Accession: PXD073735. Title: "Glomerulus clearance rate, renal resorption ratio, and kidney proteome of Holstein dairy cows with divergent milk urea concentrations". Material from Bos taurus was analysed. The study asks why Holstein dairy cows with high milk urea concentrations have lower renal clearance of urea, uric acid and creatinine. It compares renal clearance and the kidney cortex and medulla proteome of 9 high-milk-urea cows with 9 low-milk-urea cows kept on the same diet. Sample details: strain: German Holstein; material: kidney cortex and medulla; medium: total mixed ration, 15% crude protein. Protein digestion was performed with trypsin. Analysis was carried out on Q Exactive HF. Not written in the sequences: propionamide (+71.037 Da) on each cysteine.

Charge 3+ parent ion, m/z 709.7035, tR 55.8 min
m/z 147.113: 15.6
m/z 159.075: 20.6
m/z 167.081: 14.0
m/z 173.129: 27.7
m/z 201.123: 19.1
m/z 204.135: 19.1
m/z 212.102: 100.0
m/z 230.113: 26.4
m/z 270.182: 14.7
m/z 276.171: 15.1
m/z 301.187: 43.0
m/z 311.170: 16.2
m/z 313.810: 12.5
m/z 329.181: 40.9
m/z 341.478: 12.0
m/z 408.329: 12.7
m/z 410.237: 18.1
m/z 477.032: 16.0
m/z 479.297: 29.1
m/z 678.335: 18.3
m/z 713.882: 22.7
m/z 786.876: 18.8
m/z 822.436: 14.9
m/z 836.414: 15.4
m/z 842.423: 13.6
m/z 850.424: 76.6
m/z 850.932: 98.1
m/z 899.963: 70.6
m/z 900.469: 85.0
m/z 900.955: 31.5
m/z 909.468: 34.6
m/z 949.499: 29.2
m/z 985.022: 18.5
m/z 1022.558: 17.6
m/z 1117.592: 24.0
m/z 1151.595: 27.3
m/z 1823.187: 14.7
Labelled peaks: y1+ at 147.113; y2+ at 204.135; y4+ at 479.297; y7+ at 822.436; y8+ at 909.468; y9+ at 1022.558; y10+ at 1151.595; y12++ at 713.882; y15++ at 850.424; y16++ at 899.963; y17++ at 949.499; y18++ at 985.022; b2+ at 159.075; b3+ at 230.113; b4+ at 329.181; b3-H2O+ at 212.102; b4-H2O+ at 311.170; b5-H2O+ at 410.237; a4+ at 301.187; int(IS-CO) at 173.129; int(IS) at 201.123; int(AVV) at 270.182; int(FK) at 276.171; y15++ isotope at 850.932; y16++ isotope at 900.469
Top hit: GTAVVSGEFKEISLDDFKGK (99%)
Molecular formula: C95H151N23O32 | Monoisotopic mass: 2126.0895 Da | Share of listed intensity explained: 82% | Bonds covered: 12 of 19 | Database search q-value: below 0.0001 | Source protein: Thioredoxin-dependent peroxide reductase, mitochondrial (PRDX3, P35705)